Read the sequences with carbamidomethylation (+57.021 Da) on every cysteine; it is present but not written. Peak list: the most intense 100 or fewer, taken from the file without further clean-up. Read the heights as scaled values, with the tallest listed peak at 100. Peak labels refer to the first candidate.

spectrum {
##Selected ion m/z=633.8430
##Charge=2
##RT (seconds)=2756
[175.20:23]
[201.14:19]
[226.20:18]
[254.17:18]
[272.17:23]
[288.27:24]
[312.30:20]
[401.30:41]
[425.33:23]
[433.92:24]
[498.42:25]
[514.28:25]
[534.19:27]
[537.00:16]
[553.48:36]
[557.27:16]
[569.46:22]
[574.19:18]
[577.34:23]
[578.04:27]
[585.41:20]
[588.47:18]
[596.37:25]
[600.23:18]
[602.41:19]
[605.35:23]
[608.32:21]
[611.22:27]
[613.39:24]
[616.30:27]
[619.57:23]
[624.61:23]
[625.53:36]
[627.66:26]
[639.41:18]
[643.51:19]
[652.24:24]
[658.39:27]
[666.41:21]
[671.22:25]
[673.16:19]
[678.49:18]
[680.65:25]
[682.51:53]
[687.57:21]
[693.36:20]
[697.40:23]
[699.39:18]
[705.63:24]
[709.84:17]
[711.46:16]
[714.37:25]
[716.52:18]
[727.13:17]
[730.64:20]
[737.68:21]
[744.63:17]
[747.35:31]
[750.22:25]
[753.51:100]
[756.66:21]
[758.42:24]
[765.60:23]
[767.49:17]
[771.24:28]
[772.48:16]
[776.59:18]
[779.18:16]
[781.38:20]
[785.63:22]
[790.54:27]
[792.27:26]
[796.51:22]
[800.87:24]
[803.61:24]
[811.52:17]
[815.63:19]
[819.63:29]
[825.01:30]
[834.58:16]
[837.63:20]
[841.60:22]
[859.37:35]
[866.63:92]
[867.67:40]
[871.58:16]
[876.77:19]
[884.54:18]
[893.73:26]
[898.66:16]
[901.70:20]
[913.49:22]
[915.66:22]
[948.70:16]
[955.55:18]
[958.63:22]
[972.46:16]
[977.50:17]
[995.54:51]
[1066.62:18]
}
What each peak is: 753.51 -> y6+, 866.63 -> y7+, 682.51 -> y5+, 995.54 -> y8+, 401.30 -> b4+, 867.67 -> y7+ isotope, 553.48 -> y4+, 514.28 -> b5+, 714.37 -> b7+, 175.20 -> y1+, 425.33 -> y3+, 272.17 -> b3+, 312.30 -> y2+, 585.41 -> b6+, 201.14 -> b2+, 1066.62 -> y9+, 254.17 -> b3-H2O+, 955.55 -> b9+
Putative IDs:
* (+42.01)-ASAELAEKLHR | almost certain
Modified residues: acetylation on the N-terminus; Monoisotopic mass: 1265.6728 Da; Precursor mass error: -1.1 ppm; Explained intensity: 27%; From protein: EF-hand domain-containing protein D1 (EFHD1, A0A6J0T393); Residues: 2-12; Species: Pogona vitticeps; Observed mass: 1265.671 Da; Residues the ladder does not order: A1-S2

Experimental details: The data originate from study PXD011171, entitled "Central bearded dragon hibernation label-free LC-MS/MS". Species: Pogona vitticeps. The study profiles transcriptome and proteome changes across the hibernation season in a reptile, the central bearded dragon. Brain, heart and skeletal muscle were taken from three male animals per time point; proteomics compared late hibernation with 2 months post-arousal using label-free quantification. Protease for the digest: trypsin. Note that the instrument was Orbitrap Fusion Lumos. Fragments were measured at unit resolution, so match them within 0.5 m/z.